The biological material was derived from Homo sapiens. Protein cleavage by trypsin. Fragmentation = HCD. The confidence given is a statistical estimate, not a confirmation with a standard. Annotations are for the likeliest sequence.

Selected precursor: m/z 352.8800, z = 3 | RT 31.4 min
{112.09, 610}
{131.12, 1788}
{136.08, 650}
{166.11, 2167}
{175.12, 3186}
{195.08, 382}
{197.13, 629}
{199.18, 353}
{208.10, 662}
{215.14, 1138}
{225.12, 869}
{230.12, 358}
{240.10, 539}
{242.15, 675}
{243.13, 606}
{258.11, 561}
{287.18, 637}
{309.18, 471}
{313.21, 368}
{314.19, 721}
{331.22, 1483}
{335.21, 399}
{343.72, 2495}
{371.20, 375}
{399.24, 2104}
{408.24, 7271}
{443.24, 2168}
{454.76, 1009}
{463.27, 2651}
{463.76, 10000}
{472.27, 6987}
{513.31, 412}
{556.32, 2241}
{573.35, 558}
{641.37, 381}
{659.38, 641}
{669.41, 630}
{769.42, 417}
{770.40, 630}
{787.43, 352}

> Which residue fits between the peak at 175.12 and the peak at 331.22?
The residue matching the gap of 156.10 is arginine (R), residue mass 156.10.

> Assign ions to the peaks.
112.09  imm R-NH3
166.11  y2²⁺
175.12  y1
215.14  EL-CO internal
225.12  b2-NH3
230.12  QE-CO internal
240.10  QE-H2O internal
242.15  b2
243.13  EL internal
258.11  QE internal
287.18  y4²⁺
313.21  y2-H2O
314.19  y2-NH3
331.22  y2
335.21  y5-NH3²⁺
343.72  y5²⁺
371.20  b3
399.24  y6-H2O²⁺
408.24  y6²⁺
443.24  y3-NH3
463.27  y7-H2O²⁺
463.76  y7-NH3²⁺
472.27  y7²⁺
556.32  y4-NH3
573.35  y4
669.41  y5-NH3

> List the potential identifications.
LQELLERR [99%]

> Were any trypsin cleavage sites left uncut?
Yes, 1: after R7.

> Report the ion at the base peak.
m/z 463.76 represents y7-NH3²⁺, namely the last 7 residues (QELLERR), charge 2+ after loss of ammonia.

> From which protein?
Cingulin (CGN, Q9P2M7), residues 406 to 413.